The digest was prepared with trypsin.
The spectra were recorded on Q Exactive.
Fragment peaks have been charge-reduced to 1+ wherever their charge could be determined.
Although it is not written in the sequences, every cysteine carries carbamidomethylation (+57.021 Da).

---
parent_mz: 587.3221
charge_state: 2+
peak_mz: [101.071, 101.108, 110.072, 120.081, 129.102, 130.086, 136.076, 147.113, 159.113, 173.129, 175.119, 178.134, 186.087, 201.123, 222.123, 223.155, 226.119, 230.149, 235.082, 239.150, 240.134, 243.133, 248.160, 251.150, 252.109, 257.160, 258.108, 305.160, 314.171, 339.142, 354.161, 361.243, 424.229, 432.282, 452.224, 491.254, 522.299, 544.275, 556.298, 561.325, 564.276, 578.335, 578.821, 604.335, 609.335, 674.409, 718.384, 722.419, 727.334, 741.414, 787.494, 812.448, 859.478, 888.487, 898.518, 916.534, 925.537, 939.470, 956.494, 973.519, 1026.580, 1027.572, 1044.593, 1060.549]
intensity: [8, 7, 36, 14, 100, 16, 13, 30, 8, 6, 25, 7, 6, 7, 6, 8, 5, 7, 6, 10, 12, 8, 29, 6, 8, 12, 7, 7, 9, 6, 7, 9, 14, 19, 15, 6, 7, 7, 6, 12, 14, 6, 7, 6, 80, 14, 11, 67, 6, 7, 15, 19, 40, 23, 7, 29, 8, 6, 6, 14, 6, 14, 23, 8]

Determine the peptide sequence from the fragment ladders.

Since the precursor at m/z 587.3221 has charge 2+, its neutral mass is 1172.630 Da.

The y ladder begins at 19.018 (water plus a proton) and is read from the C-terminus:
y1 175.119: +156.101 = R
y? 522.299: +347.180 = a stretch of undetermined residues
y? 609.335: +87.036 = S
y? 722.419: +113.084 = L/I
y? 859.478: +137.059 = H
y? 973.519: +114.041 = N
y? 1060.549: +87.030 = S
Subtract the last y ion from the whole peptide (MH+): 113.09 = L/I

From a start of one proton (1.007), the b ions read from the N-terminal end:
b2 201.123: +200.116 = tentatively L/I + S, or T + V, order unknown
b4 452.224: +251.101 = tentatively H + N, order unknown

Partial sequence: LSNHLS<gap 347.180>R. Any L could be I.

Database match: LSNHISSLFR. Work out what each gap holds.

- SLF: calculated 347.185, observed 347.180
The whole peptide comes to 1172.630 Da, against 1172.630 measured.

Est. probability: 0.99
Labelled peaks:
  110.072 imm(H)
  120.081 imm(F)
  173.129 a2
  175.119 y1
  201.123 b2
  305.160 y2-NH3
  339.142 internal SNH
  424.229 a4
  452.224 b4
  522.299 y4
  609.335 y5
  722.419 y6
  859.478 y7
  956.494 y8-NH3
  973.519 y8
  1060.549 y9